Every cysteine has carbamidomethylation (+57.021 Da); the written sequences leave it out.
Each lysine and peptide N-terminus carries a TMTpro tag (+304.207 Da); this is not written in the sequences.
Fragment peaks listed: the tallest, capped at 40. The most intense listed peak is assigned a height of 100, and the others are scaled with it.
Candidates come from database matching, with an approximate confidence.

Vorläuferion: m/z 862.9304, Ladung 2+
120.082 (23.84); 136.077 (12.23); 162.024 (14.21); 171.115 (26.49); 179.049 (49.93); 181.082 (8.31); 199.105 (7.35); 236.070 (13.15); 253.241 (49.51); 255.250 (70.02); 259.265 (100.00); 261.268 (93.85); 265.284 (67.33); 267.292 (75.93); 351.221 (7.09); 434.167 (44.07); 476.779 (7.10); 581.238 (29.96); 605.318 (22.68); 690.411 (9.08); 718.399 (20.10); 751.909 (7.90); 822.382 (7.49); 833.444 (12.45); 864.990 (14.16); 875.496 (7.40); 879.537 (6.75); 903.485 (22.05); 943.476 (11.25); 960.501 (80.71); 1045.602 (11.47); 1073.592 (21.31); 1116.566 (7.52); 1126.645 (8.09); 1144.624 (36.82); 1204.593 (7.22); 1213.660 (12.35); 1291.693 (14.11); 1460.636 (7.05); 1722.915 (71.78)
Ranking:
1) ENGLNAGLAFPTGC, very high
Modified residues: only the fixed ones | Formula: C68[13C]7H118N18[15N]2O24S | Monoisotopic mass: 1723.8524 Da | Error: -3.6 ppm | Bonds covered: 9 of 13 | Measured neutral mass: 1723.846 Da
Marked peaks: 179.049 = y1, 236.070 = y2, 434.167 = y4, 581.238 = y5, 822.382 = y8, 605.318 = b3, 718.399 = b4, 903.485 = b6, 960.501 = b7, 1073.592 = b8, 1144.624 = b9, 1291.693 = b10, 943.476 = b7-NH3, 690.411 = a4, 120.082 = imm(F)

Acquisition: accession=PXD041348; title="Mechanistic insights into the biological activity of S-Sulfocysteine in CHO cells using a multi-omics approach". In terms of species, the sample is from Cricetulus griseus. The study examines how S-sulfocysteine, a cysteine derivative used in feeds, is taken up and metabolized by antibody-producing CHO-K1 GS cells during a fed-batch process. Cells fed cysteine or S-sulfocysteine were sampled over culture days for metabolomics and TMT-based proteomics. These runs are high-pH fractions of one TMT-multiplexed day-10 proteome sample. Recorded for this sample: run type: fraction series; strain: CHO-K1 GS; material: cells; extract: tryptic peptides, high pH reversed-phase fraction; fraction: fraction 3. Digested with trypsin. These spectra were measured on timsTOF Pro.